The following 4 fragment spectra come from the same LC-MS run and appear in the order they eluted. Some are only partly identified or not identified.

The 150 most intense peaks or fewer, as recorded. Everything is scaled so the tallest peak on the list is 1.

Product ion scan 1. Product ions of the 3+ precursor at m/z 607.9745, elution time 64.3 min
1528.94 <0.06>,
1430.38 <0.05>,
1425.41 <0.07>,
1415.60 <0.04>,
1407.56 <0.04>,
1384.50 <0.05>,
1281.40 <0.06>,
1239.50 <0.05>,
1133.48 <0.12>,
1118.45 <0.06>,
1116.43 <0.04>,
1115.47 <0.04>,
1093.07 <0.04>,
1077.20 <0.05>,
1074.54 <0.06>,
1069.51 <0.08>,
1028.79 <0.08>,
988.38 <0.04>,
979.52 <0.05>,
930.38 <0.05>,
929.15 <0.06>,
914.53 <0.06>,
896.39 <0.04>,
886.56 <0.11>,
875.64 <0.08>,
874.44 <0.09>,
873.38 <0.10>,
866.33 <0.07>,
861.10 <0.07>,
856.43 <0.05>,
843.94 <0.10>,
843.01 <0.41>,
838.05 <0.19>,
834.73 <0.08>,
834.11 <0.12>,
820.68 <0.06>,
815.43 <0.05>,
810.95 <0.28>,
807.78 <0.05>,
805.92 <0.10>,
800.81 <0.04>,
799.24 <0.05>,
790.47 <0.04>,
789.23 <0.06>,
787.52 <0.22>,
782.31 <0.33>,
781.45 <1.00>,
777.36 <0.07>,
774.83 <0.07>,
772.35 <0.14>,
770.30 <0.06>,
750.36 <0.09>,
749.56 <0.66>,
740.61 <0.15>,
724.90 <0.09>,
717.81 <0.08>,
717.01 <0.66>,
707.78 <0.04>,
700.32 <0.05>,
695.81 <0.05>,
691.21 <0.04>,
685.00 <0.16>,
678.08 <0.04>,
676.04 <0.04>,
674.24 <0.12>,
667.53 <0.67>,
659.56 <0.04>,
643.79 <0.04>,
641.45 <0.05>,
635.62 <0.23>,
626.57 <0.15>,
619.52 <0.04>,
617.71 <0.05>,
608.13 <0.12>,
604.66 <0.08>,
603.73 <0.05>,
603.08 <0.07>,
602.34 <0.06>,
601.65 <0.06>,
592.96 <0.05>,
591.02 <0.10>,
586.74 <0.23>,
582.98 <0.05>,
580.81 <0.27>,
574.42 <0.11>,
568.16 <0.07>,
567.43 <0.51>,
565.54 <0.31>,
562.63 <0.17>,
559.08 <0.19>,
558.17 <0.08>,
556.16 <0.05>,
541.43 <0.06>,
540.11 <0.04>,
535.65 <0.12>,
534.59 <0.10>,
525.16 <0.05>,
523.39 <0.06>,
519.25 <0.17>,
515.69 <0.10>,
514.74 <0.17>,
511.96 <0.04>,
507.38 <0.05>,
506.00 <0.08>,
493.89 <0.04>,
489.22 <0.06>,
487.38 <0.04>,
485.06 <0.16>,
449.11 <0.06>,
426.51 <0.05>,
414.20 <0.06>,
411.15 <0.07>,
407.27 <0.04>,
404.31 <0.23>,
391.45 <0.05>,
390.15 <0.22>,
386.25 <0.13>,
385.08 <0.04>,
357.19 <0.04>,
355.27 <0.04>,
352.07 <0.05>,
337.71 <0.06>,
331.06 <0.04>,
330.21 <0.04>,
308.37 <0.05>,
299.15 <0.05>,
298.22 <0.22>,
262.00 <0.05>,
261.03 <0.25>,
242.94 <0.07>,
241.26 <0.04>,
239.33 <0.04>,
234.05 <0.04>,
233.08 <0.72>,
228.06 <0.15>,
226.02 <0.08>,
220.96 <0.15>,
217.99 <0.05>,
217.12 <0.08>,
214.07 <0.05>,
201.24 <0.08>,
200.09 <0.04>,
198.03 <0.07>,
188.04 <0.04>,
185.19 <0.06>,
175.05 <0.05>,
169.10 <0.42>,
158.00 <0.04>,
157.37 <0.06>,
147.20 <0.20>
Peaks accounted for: 147.20 y1+, 233.08 a2+, 261.03 b2+, 386.25 y4-H2O+, 390.15 b3+, 404.31 y4+, 489.22 b4+, 519.25 y5+, 558.17 b5-H2O+ or y10-H2O++, 567.43 y10++, 667.53 y12++, 717.01 y13++, 781.45 y7+ or y14++, 838.05 y15++, 1133.48 y10+
Suggested sequence: M[Oxidation]IEVSIPVRM[Oxidation]DDGSLK (confident, 99%)
Precursor mass error: +0.2 ppm
Explained intensity: 30%
Bonds covered: 8 of 15
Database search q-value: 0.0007

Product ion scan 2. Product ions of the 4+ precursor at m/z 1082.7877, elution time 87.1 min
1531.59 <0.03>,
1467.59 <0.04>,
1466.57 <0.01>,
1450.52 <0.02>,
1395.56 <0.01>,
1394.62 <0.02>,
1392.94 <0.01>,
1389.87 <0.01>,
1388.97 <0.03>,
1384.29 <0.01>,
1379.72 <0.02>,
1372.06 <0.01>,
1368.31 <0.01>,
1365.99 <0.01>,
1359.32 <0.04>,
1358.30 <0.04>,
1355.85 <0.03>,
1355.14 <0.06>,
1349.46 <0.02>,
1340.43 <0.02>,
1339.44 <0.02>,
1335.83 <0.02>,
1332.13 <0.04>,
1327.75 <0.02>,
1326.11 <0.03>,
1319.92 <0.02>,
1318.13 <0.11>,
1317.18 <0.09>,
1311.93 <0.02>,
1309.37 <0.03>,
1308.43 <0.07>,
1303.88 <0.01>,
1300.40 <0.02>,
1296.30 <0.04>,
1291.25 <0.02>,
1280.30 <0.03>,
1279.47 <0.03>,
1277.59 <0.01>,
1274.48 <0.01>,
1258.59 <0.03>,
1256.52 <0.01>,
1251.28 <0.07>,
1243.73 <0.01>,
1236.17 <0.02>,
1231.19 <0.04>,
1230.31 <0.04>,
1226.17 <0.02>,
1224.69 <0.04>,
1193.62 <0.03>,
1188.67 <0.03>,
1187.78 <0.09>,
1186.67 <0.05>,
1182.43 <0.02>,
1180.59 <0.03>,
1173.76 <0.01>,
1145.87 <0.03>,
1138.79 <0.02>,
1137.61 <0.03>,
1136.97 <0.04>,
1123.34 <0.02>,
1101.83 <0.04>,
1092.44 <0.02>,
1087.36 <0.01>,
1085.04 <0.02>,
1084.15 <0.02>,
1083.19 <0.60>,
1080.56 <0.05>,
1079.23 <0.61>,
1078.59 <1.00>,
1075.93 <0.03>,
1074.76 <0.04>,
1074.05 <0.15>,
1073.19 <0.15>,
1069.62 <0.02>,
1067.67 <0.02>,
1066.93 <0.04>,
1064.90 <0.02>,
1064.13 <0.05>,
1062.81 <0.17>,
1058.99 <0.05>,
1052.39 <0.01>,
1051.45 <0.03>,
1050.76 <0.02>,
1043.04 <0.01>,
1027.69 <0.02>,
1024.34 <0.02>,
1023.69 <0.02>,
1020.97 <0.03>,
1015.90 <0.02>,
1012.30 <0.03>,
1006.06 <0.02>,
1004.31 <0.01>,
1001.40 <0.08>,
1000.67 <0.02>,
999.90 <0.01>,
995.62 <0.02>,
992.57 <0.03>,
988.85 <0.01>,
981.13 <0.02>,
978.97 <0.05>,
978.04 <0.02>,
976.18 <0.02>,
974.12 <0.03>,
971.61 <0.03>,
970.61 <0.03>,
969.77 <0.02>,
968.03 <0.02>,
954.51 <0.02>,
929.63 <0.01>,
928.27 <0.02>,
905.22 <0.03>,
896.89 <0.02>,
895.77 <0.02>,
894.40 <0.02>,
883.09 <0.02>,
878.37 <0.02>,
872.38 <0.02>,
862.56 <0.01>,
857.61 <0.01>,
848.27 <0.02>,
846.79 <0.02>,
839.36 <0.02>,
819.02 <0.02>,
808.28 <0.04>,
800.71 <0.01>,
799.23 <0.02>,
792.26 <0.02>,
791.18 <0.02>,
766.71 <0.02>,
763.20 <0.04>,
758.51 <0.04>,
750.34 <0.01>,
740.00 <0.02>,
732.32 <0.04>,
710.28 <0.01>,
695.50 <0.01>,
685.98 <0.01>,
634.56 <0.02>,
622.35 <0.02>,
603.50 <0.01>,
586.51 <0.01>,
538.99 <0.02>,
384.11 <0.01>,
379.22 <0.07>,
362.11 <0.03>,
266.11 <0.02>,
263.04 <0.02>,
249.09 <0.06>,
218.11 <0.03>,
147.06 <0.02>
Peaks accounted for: 218.11 y2+, 249.09 b2-NH3+, 379.22 b3+, 1073.19 y19++, 1078.59 precursor-H2O++++, 1186.67 y21++, 1187.78 y10-H2O+ or y31+++, 1251.28 y22++, 1317.18 b23-H2O++, 1318.13 b23-NH3++
Suggested sequence: QHILM[Oxidation]QQMLQEFAVNEVKPLAADVDEEERFPEETVAK (likely, 75%); alternatively QHILMQQM[Oxidation]LQEFAVNEVKPLAADVDEEERFPEETVAK (unlikely, 25%)

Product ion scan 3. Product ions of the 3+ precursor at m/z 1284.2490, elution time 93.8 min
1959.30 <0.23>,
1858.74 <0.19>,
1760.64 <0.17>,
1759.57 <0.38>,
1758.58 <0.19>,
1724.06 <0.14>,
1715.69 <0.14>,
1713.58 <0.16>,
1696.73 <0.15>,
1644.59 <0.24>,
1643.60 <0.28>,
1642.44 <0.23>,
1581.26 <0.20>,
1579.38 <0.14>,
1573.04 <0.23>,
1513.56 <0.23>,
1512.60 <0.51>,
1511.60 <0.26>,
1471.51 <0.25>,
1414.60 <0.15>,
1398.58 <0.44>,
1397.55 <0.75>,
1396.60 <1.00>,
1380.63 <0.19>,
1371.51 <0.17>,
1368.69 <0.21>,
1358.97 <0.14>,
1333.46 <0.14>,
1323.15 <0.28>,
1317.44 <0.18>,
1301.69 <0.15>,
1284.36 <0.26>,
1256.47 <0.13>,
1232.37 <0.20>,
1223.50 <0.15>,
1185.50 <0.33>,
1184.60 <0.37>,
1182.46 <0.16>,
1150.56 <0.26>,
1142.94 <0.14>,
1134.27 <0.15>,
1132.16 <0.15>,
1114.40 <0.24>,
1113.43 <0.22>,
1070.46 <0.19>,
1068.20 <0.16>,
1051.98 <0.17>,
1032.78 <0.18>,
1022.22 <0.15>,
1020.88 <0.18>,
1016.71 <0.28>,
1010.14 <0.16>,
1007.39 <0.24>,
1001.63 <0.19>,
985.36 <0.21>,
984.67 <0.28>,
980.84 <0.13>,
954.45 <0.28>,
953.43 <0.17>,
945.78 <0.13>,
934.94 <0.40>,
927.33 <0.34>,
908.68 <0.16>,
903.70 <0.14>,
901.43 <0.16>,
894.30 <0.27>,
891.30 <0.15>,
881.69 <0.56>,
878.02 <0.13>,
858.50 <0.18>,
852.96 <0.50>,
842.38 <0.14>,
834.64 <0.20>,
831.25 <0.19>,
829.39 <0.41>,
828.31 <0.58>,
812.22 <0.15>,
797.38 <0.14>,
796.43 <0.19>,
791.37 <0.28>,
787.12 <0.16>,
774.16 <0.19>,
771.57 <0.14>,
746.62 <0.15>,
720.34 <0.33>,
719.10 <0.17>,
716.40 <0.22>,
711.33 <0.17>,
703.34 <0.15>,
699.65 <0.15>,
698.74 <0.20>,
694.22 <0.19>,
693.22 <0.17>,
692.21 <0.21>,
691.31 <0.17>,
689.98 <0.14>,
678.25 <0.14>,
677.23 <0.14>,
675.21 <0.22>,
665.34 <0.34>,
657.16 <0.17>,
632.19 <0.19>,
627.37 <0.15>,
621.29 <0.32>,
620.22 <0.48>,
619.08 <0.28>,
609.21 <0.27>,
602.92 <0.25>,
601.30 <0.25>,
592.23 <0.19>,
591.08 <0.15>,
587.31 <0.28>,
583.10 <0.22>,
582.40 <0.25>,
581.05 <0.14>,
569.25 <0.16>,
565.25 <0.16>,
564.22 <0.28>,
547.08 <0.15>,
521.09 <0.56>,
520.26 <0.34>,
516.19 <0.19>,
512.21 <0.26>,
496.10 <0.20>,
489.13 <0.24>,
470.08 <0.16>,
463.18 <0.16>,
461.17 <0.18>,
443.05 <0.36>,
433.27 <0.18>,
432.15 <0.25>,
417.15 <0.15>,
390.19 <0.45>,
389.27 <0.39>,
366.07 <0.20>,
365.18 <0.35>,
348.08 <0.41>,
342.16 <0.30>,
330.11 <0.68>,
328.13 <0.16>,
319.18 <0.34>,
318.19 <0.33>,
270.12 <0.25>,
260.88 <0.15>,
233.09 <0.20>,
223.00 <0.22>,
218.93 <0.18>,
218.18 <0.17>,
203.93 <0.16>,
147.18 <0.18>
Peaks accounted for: 147.18 y1+, 218.18 y2+, 330.11 b3-H2O+, 348.08 b3+, 461.17 b4+, 463.18 y5+, 564.22 y6+, 665.34 y7+, 692.21 b6+, 698.74 y14++, 828.31 y8+, 927.33 y9+, 1113.43 y11+, 1184.60 y12+, 1185.50 y12+ iso1, 1396.60 y14+, 1397.55 y14+ iso1, 1511.60 y15+, 1512.60 b28++
Suggested sequence: EAM[Oxidation]LC[Carbamidomethyl]APATDNRMDLFLGVAM[Oxidation]DPDAEGVYTTGTSAK (possible, 55%); alternatively EAM[Oxidation]LC[Carbamidomethyl]APATDNRM[Oxidation]DLFLGVAMDPDAEGVYTTGTSAK (possible, 40%)

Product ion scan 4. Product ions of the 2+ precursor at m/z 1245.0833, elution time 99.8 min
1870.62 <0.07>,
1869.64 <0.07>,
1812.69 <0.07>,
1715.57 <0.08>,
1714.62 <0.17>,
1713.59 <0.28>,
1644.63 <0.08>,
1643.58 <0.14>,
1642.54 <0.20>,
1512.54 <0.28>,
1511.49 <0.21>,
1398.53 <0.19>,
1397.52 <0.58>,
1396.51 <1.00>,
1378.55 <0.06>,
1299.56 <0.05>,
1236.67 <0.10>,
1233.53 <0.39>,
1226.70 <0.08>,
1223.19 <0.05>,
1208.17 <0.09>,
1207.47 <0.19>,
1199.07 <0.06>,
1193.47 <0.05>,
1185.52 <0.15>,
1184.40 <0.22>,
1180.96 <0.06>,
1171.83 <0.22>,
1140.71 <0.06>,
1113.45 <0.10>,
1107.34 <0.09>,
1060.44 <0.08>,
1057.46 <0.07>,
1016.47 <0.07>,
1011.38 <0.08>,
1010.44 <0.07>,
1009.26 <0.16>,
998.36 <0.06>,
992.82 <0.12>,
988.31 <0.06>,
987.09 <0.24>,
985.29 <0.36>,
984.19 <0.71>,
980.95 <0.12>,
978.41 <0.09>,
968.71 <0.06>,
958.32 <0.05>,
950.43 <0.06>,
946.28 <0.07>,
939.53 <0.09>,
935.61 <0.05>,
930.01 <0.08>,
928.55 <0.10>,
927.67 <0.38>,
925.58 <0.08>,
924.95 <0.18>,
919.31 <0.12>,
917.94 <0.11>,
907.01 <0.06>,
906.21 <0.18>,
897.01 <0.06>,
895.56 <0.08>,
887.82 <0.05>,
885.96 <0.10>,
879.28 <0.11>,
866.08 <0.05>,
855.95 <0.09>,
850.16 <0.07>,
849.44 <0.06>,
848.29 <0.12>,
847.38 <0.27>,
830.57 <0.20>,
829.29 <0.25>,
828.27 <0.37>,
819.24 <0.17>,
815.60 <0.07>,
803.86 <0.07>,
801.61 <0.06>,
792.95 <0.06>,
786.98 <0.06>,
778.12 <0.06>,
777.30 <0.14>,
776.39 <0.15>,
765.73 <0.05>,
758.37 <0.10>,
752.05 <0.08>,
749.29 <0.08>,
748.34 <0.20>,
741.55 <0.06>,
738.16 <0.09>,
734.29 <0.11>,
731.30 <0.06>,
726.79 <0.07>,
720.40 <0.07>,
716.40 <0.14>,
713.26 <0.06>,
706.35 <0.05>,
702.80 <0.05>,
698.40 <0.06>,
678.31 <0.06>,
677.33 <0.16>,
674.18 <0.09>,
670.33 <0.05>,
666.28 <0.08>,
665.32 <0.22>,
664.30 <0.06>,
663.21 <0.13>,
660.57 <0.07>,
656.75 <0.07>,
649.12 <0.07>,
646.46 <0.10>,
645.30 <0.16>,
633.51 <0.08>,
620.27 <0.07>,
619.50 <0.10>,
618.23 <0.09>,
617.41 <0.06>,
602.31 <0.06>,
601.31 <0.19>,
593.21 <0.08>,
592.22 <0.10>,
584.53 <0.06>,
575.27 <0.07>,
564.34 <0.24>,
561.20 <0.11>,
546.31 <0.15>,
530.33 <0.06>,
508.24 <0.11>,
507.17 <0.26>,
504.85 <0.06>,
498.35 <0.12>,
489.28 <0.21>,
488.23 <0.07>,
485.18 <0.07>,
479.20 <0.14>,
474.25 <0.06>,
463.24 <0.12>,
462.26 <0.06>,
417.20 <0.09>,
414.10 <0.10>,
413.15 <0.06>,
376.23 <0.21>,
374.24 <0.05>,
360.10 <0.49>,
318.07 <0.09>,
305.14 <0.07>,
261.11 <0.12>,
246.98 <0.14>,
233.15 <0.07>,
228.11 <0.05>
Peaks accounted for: 246.98 b2+, 305.14 y3+, 360.10 b3+, 463.24 y5+, 479.20 a4+, 507.17 b4+, 508.24 b4+ iso1, 564.34 y6+, 592.22 a5+, 649.12 a6+, 665.32 y7+, 666.28 y7+ iso1, 677.33 b6+, 678.31 b6+ iso1, 748.34 a7+, 758.37 b7-H2O+, 776.39 b7+, 819.24 a8+, 828.27 y8+, 847.38 b8+, 848.29 b8+ iso1, 927.67 y9+, 928.55 y9+ iso1, 950.43 a9+, 978.41 b9+, 984.19 y10+, 985.29 y10+ iso1, 1113.45 y11+, 1184.40 y12+, 1185.52 y12+ iso1, 1299.56 y13+, 1378.55 y14-H2O+, 1396.51 y14+, 1397.52 y14+ iso1, 1511.49 y15+, 1642.54 y16+, 1713.59 y17+, 1714.62 y17+ iso1, 1812.69 y18+, 1869.64 y19+, 1870.62 y19+ iso1
Suggested sequence: MDLFLGVAMDPDAEGVYTTGTSAK (confident, 99%)
Precursor mass error: +0.8 ppm
Explained intensity: 45%
Bonds covered: 19 of 23
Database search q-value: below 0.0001

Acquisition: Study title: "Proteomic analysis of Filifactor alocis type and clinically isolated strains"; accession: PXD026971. Sampled organism(s): Filifactor alocis. Sample details: material: cells; medium: fastidious anaerobe agar; time: 3 days; extract: tryptic digest (PreOmics iST). enzyme=trypsin. Recorded with HCD fragmentation (instrument: Orbitrap Fusion). Expect fragment mass errors of up to 0.5 m/z.